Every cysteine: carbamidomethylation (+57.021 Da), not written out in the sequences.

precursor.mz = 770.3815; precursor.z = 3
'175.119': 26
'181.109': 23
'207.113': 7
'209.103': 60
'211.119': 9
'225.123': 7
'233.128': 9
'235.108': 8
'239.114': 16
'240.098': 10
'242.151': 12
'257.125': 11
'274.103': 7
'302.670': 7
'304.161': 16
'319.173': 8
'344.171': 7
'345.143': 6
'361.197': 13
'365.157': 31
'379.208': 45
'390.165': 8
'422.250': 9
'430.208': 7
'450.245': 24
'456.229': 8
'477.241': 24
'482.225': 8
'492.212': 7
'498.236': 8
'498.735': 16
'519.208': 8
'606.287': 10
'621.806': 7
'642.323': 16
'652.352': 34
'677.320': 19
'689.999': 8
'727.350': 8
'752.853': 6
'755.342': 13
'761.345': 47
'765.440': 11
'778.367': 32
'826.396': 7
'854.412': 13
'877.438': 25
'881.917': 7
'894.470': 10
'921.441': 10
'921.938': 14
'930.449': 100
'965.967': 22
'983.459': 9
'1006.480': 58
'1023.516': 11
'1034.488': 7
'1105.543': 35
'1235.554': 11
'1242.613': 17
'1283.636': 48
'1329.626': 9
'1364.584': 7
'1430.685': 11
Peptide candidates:
1) LQHAPGFQTSHVEVTAEGSTGR, 99%
Mods: none | Monoisotopic mass: 2308.1196 Da | Mass error: +1.3 ppm | Explained intensity: 63% | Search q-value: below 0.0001 | Species: Echinococcus multilocularis | Order not shown by the fragments: L1-Q2, G6-Q8, G18-G21
Matched peaks: 175.12 -> y1, 477.24 -> y5, 606.29 -> y6, 677.32 -> y7, 778.37 -> y8, 877.44 -> y9, 1006.48 -> y10, 1105.54 -> y11, 1242.61 -> y12, 621.81 -> y12 2+, 1329.63 -> y13, 1430.69 -> y14, 881.92 -> y17 2+, 930.45 -> y18 2+, 965.97 -> y19 2+, 1034.49 -> y20 2+, 690.00 -> y20 3+, 242.15 -> b2, 379.21 -> b3, 450.25 -> b4, 761.35 -> y8-NH3, 921.44 -> y18-H2O 2+, 921.94 -> y18-NH3 2+, 225.12 -> b2-NH3, 361.20 -> b3-H2O, 422.25 -> a4, 181.11 -> internal-HA-CO, 209.10 -> internal-HA, 274.10 -> internal-EGS, 430.21 -> internal-PGFQ

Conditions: The material is from Echinococcus multilocularis. Sample details: material: metacestode vesicle tissue; method: nanoLC C18, Q Exactive, data-dependent label-free. Proteolysis was carried out with trypsin. Fragmentation mode: HCD.